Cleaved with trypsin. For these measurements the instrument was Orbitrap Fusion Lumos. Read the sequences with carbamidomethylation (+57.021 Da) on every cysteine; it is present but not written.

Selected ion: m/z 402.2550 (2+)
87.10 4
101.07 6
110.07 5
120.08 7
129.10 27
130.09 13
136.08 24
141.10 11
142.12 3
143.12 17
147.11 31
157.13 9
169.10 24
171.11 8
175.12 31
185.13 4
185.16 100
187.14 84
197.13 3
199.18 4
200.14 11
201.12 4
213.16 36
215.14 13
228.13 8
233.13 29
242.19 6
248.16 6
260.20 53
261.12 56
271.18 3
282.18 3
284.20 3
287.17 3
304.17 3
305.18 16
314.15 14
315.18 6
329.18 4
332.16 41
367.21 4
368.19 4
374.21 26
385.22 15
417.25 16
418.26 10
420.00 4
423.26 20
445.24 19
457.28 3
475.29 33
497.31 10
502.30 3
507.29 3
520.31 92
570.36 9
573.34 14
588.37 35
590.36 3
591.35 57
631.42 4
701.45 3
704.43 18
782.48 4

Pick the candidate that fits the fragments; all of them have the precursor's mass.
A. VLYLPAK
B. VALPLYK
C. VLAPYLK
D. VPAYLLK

It is C, VLAPYLK.

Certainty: 99%
Assignments: y1-H2O = 129.10, y1-NH3 = 130.09, imm Y = 136.08, y1 = 147.11, a2 = 185.16, b2 = 213.16, y2-H2O = 242.19, y2 = 260.20, internal-LAP = 282.18, b3 = 284.20, internal-APY = 332.16, internal-PYL = 374.21, y3 = 423.26, internal-LAPY = 445.24, y4-H2O = 502.30, y4 = 520.31, y5 = 591.35, y6 = 704.43